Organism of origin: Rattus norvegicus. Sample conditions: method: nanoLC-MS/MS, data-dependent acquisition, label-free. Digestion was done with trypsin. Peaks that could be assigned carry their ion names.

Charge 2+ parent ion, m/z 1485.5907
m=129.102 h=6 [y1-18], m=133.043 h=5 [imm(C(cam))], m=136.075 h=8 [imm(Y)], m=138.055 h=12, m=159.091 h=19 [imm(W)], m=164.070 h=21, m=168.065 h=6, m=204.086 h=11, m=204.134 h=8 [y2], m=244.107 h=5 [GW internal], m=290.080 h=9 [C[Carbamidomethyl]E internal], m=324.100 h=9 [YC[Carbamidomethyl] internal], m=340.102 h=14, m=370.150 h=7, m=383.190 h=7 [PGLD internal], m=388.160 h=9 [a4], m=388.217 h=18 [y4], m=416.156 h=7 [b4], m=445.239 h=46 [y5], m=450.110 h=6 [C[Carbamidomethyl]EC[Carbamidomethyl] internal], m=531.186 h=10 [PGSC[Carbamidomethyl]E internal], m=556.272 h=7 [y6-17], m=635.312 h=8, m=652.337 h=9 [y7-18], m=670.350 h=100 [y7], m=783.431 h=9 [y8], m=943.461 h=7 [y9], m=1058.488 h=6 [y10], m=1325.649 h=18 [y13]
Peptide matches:
1) GDGWYC[Carbamidomethyl]EC[Carbamidomethyl]SPGSC[Carbamidomethyl]EPGLDC[Carbamidomethyl]LPQGPSGK, probability 90%
Formula: C122H180N34O45S4; Theoretical neutral mass: 2969.1725 Da; Error: -1.9 ppm; Matched intensity: 80%; Source protein: Uromodulin (Umod, A6I8L1); Protein positions: 184-210; Protein's organism: Rattus norvegicus; Residues the ladder does not order: G1-W4, Y5-E14, P15-L17, P21-Q22, P24-S25, G26-K27